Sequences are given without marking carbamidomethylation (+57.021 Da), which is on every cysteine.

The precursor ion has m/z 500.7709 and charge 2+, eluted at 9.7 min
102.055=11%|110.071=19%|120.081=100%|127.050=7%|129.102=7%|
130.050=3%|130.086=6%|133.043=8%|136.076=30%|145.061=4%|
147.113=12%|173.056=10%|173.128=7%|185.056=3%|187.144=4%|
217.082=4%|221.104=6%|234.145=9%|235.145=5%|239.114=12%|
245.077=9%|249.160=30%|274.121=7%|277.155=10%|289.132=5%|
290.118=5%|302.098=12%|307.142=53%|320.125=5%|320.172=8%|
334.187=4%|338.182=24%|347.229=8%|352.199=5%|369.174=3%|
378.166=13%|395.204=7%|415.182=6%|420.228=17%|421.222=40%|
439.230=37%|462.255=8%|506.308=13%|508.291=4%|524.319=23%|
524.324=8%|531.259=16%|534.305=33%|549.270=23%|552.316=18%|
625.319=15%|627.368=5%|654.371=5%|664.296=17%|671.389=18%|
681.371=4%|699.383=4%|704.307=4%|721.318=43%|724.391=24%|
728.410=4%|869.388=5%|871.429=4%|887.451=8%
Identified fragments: {"y_1+ +K": 147.11, "y_2+ +S": 234.15, "y_3+ +L": 347.23, "y_4+ +D": 462.26, "y_5+ +Y": 625.32, "y_6+ +V": 724.39, "y_7+ +Y": 887.45, "b_2+ +LY": 277.16, "y_1-H2O+": 129.10, "y_1-NH3+": 130.09, "a_2+": 249.16, "immonium Y": 136.08}
Peptide candidates:
  LYVYDLSK	0.99
PTMs: none
Precursor error: -0.5 ppm
Intensity explained: 19%
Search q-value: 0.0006
Precursor neutral mass: 999.527 Da
Residues whose order the peaks leave open: none

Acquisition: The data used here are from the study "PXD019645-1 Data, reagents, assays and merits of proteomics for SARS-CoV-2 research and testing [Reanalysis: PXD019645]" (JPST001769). The proteins were cleaved with trypsin. Analysis was carried out on Orbitrap Fusion Lumos.